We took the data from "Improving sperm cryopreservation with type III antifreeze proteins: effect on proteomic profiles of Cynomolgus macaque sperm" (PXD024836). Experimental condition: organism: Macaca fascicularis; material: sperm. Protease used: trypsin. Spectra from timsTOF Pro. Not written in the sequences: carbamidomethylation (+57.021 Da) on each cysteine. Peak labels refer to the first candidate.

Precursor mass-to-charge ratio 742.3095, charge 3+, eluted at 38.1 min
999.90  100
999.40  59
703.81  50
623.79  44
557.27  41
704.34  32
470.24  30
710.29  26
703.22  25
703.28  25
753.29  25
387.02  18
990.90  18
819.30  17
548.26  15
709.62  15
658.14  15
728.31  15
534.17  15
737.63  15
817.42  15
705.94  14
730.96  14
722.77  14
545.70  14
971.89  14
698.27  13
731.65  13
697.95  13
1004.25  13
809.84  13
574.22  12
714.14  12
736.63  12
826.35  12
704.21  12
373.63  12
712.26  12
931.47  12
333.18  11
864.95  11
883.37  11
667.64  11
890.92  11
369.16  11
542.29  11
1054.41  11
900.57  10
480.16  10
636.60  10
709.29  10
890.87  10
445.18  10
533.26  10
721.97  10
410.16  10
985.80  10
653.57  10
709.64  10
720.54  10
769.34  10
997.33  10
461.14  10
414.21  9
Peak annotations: {"333.18": "y3", "445.18": "b4", "461.14": "int. GCEN", "470.24": "y4", "557.27": "y5", "574.22": "b5", "623.79": "y11^2+", "703.81": "y12^2+", "704.34": "y6", "709.29": "y18^3+", "709.62": "y18^3+ isotope", "736.63": "p-NH3^3+", "769.34": "y13^2+", "817.42": "y7", "819.30": "b7", "826.35": "y14^2+", "890.87": "y15^2+", "931.47": "y8", "990.90": "y17-NH3^2+", "999.40": "y17^2+", "999.90": "y17^2+ isotope", "1054.41": "y18-H2O^2+"}
Assignment: VQGCENMCPSMNLFSHGTR (firm)
Molecular formula: C89H141N29O30S4; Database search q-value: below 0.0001; Measured neutral mass: 2223.907 Da; Peptide ends: one end was not made by the enzyme; Stretches of unproven order: G3-C4, P9-M11, G17-R19